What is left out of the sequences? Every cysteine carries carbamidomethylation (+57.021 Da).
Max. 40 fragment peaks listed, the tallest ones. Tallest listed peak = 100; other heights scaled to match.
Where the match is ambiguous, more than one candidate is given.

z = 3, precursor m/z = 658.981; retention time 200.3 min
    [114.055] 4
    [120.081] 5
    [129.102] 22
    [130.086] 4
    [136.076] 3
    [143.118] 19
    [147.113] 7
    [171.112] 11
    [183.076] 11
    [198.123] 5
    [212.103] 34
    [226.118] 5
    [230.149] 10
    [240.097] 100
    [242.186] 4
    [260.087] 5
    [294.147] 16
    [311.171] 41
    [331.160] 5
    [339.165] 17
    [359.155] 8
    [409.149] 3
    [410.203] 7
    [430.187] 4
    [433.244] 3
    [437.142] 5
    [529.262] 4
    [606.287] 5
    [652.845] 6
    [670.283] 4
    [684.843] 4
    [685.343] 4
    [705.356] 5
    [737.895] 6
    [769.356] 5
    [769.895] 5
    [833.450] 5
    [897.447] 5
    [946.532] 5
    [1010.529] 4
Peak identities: y1 at 147.11, y2 at 294.15, y5 at 670.28, y6 at 769.36, y7 at 897.45, y8 at 1010.53, y12^2 at 684.84, y14^2 at 769.90, b1 at 114.06, b4 at 437.14, y1-H2O at 129.10, y1-NH3 at 130.09, y2-CH4SO at 230.15, y5-CH4SO at 606.29, y6-CH4SO at 705.36, y7-CH4SO at 833.45, y8-CH4SO at 946.53, y12-CH4SO^2 at 652.85, y14-CH4SO^2 at 737.90, b2-H3PO4 at 183.08, b3-H3PO4 at 240.10, b4-H3PO4 at 339.17, b5-H3PO4 at 410.20, a4 at 409.15, int. VA-CO at 143.12, int. VA at 171.11, int. IK at 242.19, int. SDG at 260.09, int. VSDG at 359.16, imm(F) at 120.08, y12^2 isotope at 685.34
Leading candidate: [Acetyl]-AS[Phospho]GVAVSDGVIKVFNDM[Oxidation]K
Posterior probability: 99%
Also possible: none found
Molecular formula: C82H136N21O31PS; Theoretical neutral mass: 1973.9169 Da; Bonds covered: 9 of 17; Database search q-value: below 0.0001; Species: Homo sapiens; Observed mass: 1973.921 Da

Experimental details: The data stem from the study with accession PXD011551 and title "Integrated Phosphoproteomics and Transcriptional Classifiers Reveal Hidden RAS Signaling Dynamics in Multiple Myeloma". Taxon: Homo sapiens. Conditions of this sample: health: multiple myeloma; strain: AMO-1; extract: phosphopeptide enrichment (Fe3+-IMAC). Digestion enzyme: trypsin. Spectra were recorded on Q Exactive Plus using HCD fragmentation.